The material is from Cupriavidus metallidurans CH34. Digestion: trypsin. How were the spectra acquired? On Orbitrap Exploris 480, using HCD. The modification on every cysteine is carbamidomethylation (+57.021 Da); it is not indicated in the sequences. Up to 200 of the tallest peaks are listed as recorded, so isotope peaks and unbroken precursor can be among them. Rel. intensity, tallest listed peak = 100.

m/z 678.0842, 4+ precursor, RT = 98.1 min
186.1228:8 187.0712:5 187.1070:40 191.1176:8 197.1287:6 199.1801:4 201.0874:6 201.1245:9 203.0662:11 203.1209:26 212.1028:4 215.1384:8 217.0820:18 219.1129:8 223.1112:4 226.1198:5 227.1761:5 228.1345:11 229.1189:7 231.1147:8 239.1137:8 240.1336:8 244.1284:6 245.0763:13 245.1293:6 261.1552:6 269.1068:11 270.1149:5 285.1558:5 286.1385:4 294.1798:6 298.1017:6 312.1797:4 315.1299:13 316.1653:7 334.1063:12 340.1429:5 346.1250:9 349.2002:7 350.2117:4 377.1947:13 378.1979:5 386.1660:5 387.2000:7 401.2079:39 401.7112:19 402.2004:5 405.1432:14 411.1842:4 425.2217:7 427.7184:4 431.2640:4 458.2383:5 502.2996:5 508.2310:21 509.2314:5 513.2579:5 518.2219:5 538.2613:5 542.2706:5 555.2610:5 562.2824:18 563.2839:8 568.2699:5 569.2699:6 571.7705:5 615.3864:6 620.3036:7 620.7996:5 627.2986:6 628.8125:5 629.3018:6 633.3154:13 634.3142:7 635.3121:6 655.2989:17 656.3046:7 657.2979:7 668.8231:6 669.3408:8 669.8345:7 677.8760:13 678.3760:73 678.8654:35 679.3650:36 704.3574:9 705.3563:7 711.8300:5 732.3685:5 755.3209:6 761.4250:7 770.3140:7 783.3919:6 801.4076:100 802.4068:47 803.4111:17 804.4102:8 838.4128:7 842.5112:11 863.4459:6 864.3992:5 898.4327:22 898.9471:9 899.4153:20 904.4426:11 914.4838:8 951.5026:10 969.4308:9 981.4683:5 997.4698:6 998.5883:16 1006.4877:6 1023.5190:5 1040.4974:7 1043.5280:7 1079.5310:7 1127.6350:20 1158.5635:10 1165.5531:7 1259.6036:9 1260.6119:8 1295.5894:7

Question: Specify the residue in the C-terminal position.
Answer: K, lysine.

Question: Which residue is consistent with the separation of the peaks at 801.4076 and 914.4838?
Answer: Gap of 113.0762 observed, consistent with residue mass 113.0841 for leucine or isoleucine (L/I).

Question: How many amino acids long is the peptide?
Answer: Length: 26 residues.

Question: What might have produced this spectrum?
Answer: SVGQEAVQIHGGMGVTDELPAAHMFK
Match confidence: 99%

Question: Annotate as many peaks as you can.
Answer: 187.11 -> b2+ | 226.12 -> b3-H2O+ | 240.13 -> internal-PAA | 244.13 -> b3+ | 285.16 -> internal-VGQ | 294.18 -> y2+ | 315.13 -> internal-GQE | 340.14 -> internal-AHM | 346.13 -> internal-TDE | 377.19 -> internal-PAAH | 378.20 -> internal-PAAH M+1 | 386.17 -> internal-GQEA | 401.21 -> y7++ | 401.71 -> y7++ M+1 | 425.22 -> y3+ | 508.23 -> internal-PAAHM | 509.23 -> internal-PAAHM M+1 | 513.26 -> y9-H2O++ | 562.28 -> y4+ | 563.28 -> y4+ M+1 | 633.32 -> y5+ | 634.31 -> y5+ M+1 | 635.31 -> y5+ M+2 | 655.30 -> internal-PAAHMF | 656.30 -> internal-PAAHMF M+1 | 704.36 -> y6+ | 705.36 -> y6+ M+1 | 801.41 -> y7+ | 802.41 -> y7+ M+1 | 803.41 -> y7+ M+2 | 804.41 -> y7+ M+3 | 898.43 -> b18++ | 899.42 -> y17++ | 914.48 -> y8+ | 1043.53 -> y9+ | 1158.56 -> y10+ | 1259.60 -> y11+ | 1260.61 -> y11+ M+1

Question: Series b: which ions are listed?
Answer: b2, b3 and b18.

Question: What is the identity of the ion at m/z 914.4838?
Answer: What appears at m/z 914.4838 is y8+, namely the last 8 residues (LPAAHMFK), charge 1+.

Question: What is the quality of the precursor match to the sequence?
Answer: The theoretical value, m/z 678.0835, yields a relative error of +1.0 ppm.